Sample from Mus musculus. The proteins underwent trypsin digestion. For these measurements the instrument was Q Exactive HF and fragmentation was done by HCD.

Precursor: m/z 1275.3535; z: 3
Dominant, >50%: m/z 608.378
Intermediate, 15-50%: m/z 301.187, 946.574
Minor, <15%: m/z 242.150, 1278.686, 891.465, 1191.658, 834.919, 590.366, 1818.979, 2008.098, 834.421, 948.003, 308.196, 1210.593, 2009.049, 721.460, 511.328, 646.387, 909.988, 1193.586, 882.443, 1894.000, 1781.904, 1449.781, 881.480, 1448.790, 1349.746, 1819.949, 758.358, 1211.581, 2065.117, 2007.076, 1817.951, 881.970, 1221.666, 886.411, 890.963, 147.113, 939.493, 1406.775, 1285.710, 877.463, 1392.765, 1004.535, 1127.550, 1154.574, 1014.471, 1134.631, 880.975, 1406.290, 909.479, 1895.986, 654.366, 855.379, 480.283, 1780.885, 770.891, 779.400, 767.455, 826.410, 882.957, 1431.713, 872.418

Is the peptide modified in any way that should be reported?
Negative.

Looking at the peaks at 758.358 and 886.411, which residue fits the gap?
That is a gap of 128.053, so it matches glutamine (Q) (residue mass 128.059).

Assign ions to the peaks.
y1 147.113
y3 301.187
y5 511.328
y6 608.378
y7 721.460
y10 946.574
y12 1134.631
y13 1191.658
y14 1278.686
y16 1448.790
y19++ 880.975
y20 1817.951
y20++ 909.479
b2 242.150
b6 758.358
b7 886.411
b8 1014.471
b9 1127.550
b13++ 834.421
b14++ 890.963
b15 1894.000
b16 2007.076
b14-NH3++ 882.443
internal LPP 308.196
b13++ M+1 834.919
y19++ M+1 881.480
y20++ M+1 909.988

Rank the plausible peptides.
LQMEQQQQLQQRQILLGPNTGLSGGMPGALPPLPGK - 99%

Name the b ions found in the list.
b2, b6, b7, b8, b9, b13, b14, b15 and b16.

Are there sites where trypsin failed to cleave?
Missed after R12; count 1.

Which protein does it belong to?
Mitochondrial import receptor subunit TOM22 homolog (Tomm22, Q9CPQ3), residues 106 to 141.

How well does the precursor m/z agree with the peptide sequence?
The computed m/z is 1275.3485; the error is therefore +3.9 ppm.